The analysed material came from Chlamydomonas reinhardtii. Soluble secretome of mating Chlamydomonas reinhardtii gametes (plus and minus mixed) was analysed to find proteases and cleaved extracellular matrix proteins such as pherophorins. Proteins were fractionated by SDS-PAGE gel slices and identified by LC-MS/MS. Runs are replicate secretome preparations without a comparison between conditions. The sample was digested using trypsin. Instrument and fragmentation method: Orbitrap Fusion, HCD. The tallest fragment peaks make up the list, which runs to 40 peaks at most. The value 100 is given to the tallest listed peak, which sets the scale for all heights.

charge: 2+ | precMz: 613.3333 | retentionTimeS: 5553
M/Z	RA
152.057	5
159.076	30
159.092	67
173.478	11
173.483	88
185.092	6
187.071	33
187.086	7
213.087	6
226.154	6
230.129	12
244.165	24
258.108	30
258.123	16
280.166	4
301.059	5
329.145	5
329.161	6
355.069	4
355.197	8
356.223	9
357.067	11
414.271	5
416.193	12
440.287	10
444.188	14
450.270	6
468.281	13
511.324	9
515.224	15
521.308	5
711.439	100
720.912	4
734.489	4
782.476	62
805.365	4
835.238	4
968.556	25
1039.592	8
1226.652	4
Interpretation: DAAWAPSLGLPK (99%)
Modifications: none
Molecular formula: C57H88N14O16
Calculated monoisotopic mass: 1224.6503 Da
Mass error: +1.4 ppm
Backbone bonds with an ion: 6 of 11
From protein: Uncharacterized protein (CHLRE_17g715750v5, A8JD99)
Position in protein: 216-227
Protein's organism: Chlamydomonas reinhardtii
Measured neutral mass: 1224.652 Da
Fragment ions: {"159.076": "a2", "159.092": "immonium W", "185.092": "int. PS", "187.071": "b2", "226.154": "y2-H2O", "230.129": "int. AW-CO", "244.165": "y2", "258.108": "b3", "258.123": "int. AW", "329.161": "int. AAW", "355.197": "int. PSLG", "356.223": "y7^2", "414.271": "y4", "416.193": "a4", "444.188": "b4", "468.281": "int. PSLGL", "515.224": "b5", "711.439": "y7", "782.476": "y8", "968.556": "y9", "1039.592": "y10"}